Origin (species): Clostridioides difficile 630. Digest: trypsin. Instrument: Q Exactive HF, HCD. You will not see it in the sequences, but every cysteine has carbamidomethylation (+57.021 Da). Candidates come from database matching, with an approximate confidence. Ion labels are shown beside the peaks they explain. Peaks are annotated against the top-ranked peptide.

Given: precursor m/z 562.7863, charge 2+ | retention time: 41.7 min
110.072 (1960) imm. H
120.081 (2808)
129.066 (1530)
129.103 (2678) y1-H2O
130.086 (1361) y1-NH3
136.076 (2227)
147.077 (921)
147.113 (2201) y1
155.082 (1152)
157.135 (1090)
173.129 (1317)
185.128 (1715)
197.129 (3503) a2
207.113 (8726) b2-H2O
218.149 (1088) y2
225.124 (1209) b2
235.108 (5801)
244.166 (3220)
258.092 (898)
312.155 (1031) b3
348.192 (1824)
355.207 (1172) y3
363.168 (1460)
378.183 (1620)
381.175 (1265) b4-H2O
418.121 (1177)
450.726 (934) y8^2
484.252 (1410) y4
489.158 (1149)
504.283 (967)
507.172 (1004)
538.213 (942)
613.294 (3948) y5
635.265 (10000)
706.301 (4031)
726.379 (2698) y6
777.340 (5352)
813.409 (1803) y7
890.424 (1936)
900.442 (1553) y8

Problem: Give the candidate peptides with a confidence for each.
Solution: {"[Gln->pyro-Glu]-QISSLEEHAK": "90%"}

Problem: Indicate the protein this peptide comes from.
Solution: Aspartate--tRNA ligase (aspS, Q183H4), residues 342 to 351.

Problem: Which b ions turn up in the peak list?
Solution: b2 and b3.

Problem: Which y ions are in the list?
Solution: y1, y2, y3, y4, y5, y6, y7 and y8.